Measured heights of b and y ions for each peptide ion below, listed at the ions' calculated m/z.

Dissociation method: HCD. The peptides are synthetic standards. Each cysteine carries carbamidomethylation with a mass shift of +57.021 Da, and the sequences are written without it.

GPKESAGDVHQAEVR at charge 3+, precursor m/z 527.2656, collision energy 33
155.081   0.386 <b2>
175.119   0.344 <y1>
274.187   0.472 <y2>
283.176   0.215 <b3>
370.196   0.435 <y6(2+)>
412.219   0.204 <b4>
419.730   0.554 <y7(2+)>
474.267   0.458 <y4>
477.244   0.281 <y8(2+)>
489.736   0.249 <b10(2+)>
584.789   0.237 <y11(2+)>
602.326   0.703 <y5>
649.310   0.430 <y12(2+)>
653.805   0.274 <b13(2+)>
713.358   1.000 <y13(2+)>
739.385   0.275 <y6>
742.337   0.460 <b8>
841.405   0.211 <b9>

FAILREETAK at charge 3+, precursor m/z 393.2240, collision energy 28
147.113   0.243 <y1>
218.150   0.088 <y2>
219.113   0.138 <b2>
319.198   0.062 <y3>
332.197   0.005 <b3>
367.196   0.029 <y6(2+)>
423.738   0.228 <y7(2+)>
430.237   0.010 <b7(2+)>
448.240   0.016 <y4>
480.280   0.833 <y8(2+)>
515.798   1.000 <y9(2+)>
577.283   0.014 <y5>
730.425   0.002 <b6>
733.384   0.016 <y6>
846.468   0.046 <y7>
859.467   0.004 <b7>
959.552   0.003 <y8>
960.515   0.003 <b8>

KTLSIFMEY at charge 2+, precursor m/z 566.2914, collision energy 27
182.081   1.000 <y1>
230.150   0.020 <b2>
311.124   0.180 <y2>
343.234   0.065 <b3>
345.713   0.025 <b6(2+)>
411.233   0.018 <b7(2+)>
430.266   0.044 <b4>
442.164   0.101 <y3>
475.754   0.015 <b8(2+)>
543.350   0.286 <b5>
589.233   0.067 <y4>
690.419   0.496 <b6>
702.317   0.006 <y5>
789.349   0.004 <y6>
821.459   0.503 <b7>
950.502   0.528 <b8>

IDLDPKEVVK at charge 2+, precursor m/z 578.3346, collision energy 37
147.113   0.285 <y1>
229.118   0.636 <b2>
246.181   0.092 <y2>
301.697   0.005 <y5(2+)>
342.202   0.035 <b3>
345.250   0.079 <y3>
350.224   0.464 <y6(2+)>
407.737   0.035 <y7(2+)>
457.229   0.052 <b4>
464.279   0.057 <y8(2+)>
474.292   0.139 <y4>
521.793   0.105 <y9(2+)>
602.387   0.089 <y5>
682.377   0.082 <b6>
699.440   1.000 <y6>
811.420   0.064 <b7>
814.467   0.151 <y7>
910.488   0.063 <b8>
927.551   0.098 <y8>
1009.556   0.013 <b9>
1042.578   0.149 <y9>

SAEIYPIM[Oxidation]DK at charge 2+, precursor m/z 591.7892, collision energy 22
147.113   0.009 <y1>
159.076   0.285 <b2>
262.140   0.022 <y2>
288.119   0.736 <b3>
310.160   0.048 <y5(2+)>
391.691   0.067 <y6(2+)>
401.203   0.424 <b4>
409.175   0.044 <y3>
448.233   0.024 <y7(2+)>
512.755   0.149 <y8(2+)>
522.259   0.025 <y4>
548.273   0.020 <y9(2+)>
564.266   0.210 <b5>
619.312   0.985 <y5>
661.319   0.009 <b6>
774.403   0.008 <b7>
782.375   1.000 <y6>
895.459   0.342 <y7>
921.439   0.006 <b8>
1024.502   0.127 <y8>
1036.466   0.003 <b9>
1095.539   0.002 <y9>